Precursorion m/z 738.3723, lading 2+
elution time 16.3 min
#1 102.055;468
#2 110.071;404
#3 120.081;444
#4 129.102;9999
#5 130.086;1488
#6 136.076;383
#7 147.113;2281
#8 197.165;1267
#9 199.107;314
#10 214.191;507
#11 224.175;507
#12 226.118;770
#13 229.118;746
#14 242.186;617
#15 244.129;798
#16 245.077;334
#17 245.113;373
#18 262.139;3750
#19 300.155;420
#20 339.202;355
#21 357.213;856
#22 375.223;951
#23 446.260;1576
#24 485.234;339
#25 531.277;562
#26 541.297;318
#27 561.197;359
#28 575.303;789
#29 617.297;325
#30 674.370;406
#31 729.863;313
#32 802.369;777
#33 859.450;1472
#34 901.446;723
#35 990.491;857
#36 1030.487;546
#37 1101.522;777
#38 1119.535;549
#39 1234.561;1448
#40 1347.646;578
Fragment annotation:
147.113	y1
262.139	y2
375.223	y3
446.260	y4
575.303	y5
674.370	y6
859.450	y9
990.491	y10
1119.535	y11
1234.561	y12
1347.646	y13
242.186	b2
357.213	b3
617.297	b5
802.369	b8
901.446	b9
1030.487	b10
1101.522	b11
129.102	y1-H2O
130.086	y1-NH3
244.129	y2-H2O
245.113	y2-NH3
224.175	b2-H2O
339.202	b3-H2O
214.191	a2
729.863	precursor-NH3++
229.118	int(ID)
245.077	int(DE)
300.155	int(AVE)
102.055	immonium E
Proposed peptide: KIDEMGGAVEAIDK
Confidence in the match: confident, 99%
Close rivals: none close
Mods: none | Chemical formula: C62H106N16O23S | Theoretical neutral mass: 1474.7337 Da | Precursor mass error: -2.5 ppm | Precursor neutral mass: 1474.730 Da

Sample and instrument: Proteins were cut into peptides with trypsin. Acquisition: HCD on Q Exactive.